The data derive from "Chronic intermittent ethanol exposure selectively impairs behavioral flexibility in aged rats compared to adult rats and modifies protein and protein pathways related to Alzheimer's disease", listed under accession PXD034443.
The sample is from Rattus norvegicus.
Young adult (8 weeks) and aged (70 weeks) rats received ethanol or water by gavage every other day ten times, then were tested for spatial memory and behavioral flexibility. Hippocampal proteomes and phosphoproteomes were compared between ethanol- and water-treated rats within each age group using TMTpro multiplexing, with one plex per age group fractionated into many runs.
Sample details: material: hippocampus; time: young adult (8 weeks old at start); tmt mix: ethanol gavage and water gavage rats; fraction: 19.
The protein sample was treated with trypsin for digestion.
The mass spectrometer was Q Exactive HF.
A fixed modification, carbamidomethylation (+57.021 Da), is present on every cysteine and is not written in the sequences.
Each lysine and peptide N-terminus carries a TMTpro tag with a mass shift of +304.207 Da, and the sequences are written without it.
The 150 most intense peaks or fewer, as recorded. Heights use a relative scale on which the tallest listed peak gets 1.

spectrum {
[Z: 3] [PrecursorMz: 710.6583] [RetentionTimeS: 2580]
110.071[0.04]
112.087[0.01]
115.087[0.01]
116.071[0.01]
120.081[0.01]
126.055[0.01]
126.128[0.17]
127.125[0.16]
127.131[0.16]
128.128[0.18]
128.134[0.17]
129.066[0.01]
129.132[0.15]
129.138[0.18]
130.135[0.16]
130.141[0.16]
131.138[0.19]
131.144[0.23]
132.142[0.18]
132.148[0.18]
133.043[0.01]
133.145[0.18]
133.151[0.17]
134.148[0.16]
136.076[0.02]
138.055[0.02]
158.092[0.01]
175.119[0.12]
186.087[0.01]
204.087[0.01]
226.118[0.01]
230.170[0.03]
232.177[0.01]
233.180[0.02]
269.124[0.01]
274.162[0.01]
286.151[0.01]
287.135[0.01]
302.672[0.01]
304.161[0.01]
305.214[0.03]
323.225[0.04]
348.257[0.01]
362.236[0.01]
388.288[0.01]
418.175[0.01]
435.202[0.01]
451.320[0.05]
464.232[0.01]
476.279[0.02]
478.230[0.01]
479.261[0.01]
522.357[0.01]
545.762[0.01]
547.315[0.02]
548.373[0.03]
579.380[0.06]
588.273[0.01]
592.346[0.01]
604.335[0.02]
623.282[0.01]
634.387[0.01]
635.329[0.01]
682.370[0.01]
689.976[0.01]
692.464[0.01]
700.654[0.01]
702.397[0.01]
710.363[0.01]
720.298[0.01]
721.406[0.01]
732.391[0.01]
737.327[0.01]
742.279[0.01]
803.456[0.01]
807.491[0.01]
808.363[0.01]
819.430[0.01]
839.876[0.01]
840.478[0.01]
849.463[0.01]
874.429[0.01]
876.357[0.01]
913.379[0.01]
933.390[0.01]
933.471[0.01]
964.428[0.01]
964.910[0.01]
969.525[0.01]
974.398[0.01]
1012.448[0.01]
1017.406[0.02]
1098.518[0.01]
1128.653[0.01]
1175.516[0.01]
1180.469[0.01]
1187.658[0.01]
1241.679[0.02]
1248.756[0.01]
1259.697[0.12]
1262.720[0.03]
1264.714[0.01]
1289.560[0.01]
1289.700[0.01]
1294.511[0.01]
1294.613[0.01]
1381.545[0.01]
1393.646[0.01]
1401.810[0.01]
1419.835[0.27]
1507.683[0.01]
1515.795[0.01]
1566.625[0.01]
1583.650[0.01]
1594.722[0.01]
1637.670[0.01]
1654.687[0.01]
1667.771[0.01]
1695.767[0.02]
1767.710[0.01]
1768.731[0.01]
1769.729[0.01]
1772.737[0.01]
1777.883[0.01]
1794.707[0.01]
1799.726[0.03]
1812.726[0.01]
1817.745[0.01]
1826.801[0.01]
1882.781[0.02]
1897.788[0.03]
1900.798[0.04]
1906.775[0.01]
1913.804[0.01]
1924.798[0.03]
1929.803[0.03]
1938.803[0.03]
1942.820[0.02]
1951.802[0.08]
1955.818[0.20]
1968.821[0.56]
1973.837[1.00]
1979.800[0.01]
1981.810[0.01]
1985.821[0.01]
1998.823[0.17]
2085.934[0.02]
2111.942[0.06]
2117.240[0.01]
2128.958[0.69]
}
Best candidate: no confident match
Neutral mass: 2128.953 Da